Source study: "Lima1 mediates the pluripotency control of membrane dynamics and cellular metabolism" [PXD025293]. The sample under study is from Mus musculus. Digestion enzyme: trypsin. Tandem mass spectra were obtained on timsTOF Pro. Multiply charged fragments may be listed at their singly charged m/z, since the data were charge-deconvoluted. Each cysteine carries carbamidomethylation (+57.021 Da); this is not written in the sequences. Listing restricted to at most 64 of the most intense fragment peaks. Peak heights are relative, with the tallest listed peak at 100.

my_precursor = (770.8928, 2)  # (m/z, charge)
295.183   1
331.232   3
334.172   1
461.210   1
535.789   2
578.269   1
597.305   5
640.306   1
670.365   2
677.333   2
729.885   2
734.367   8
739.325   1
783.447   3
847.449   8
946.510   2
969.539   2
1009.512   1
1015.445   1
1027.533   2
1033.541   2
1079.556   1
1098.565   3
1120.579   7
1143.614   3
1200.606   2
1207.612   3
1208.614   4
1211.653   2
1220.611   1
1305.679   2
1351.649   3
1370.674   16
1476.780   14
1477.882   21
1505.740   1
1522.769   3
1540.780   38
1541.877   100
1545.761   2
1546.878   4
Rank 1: GIYSSSVLHGM(ox)VFK, 0.99
Mods: oxidation on M11 | Calculated monoisotopic mass: 1539.7756 Da | Precursor error: -2.9 ppm | Explained intensity: 37% | Bonds covered: 8 of 13 | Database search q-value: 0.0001 | Order taken from the database: G1-I2, G10-K14
Fragment matches:
- y_5, 597.305
- y_6, 734.367
- y_7, 847.449
- y_8, 946.510
- y_9, 1033.541
- y_10, 1120.579
- y_11, 1207.612
- y_12, 1370.674
- b_3, 334.172
- y_6-CH4SO, 670.365
- y_7-CH4SO, 783.447
- y_11-CH4SO, 1143.614
- y_12-NH3²⁺, 677.333
- precursor, 1540.780
- y_11 iso1, 1208.614